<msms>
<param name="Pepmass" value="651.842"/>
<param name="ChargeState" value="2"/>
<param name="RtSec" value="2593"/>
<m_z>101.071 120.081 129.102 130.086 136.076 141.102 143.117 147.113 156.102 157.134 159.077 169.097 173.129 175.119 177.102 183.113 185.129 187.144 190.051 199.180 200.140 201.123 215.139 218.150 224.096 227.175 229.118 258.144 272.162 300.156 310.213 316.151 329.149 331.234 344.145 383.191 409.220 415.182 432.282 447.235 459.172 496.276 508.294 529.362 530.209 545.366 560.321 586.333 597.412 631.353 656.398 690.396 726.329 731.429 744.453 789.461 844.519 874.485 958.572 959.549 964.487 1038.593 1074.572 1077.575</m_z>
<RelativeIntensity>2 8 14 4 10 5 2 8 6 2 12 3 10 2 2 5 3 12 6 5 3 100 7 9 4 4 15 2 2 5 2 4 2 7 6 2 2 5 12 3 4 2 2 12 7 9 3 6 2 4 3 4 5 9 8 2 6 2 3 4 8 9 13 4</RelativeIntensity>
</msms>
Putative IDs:
1. DIDDLE[+57.0215]LTLAK, probability 90%
PTMs: carbamidomethylation on E6
Theoretical neutral mass: 1301.6715 Da
Intensity explained: 61%
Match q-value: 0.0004
Neutral mass: 1301.669 Da
Annotated peaks: 129.10 [y1-H2O] | 130.09 [y1-NH3] | 147.11 [y1] | 157.13 [internal LA-CO] | 185.13 [internal LA] | 187.14 [internal LT-CO] | 200.14 [y2-H2O] | 201.12 [a2] | 215.14 [internal LT] | 218.15 [y2] | 229.12 [b2] | 272.16 [internal LE[+57.0215]-CO] | 300.16 [internal LE[+57.0215]] | 316.15 [a3] | 331.23 [y3] | 344.15 [b3] | 415.18 [internal DLE[+57.0215]] | 432.28 [y4] | 459.17 [b4] | 530.21 [internal DDLE[+57.0215]] | 545.37 [y5] | 731.43 [y6] | 844.52 [y7] | 959.55 [y8] | 1074.57 [y9]

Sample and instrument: Taxon: Mus musculus. Conditions of this sample: strain: C57BL/6; material: knee joint cartilage; health: osteoarthritis (anterior cruciate ligament transection). Peptides were generated by digestion with trypsin. Data acquired on Q Exactive HF.